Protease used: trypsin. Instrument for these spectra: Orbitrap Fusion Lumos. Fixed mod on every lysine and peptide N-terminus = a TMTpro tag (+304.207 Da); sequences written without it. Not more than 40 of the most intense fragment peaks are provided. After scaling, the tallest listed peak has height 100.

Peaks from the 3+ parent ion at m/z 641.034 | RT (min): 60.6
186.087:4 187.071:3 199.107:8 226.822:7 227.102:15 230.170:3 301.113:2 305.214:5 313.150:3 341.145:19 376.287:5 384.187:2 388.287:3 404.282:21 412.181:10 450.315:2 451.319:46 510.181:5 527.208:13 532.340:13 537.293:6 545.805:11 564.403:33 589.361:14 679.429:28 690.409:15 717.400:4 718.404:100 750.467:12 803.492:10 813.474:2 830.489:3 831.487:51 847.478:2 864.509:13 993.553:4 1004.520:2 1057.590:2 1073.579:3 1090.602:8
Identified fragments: 451.32 (y1); 564.40 (y2); 679.43 (y3); 750.47 (y4); 864.51 (y5); 993.55 (y6); 1090.60 (y7); 545.81 (y7++); 404.28 (b1); 532.34 (b2); 589.36 (b3); 718.40 (b4); 831.49 (b5); 1057.59 (b7); 847.48 (y5-NH3); 1073.58 (y7-NH3); 537.29 (y7-NH3++); 813.47 (b5-H2O); 376.29 (a1); 690.41 (a4); 803.49 (a5); 186.09 (int(QG)); 187.07 (int(GE)); 199.11 (int(PE-CO)); 227.10 (int(PE)); 301.11 (int(NAD)); 341.15 (int(PEN)); 412.18 (int(PENA)); 527.21 (int(PENAD)); 305.21 (cleaved tag)
Leading candidate: VQGEIPENADLK
Assignment confidence: 99%
Molecular formula: C72[13C]14H143N17[15N]4O27; Calculated monoisotopic mass: 1920.0813 Da; Measured neutral mass: 1920.080 Da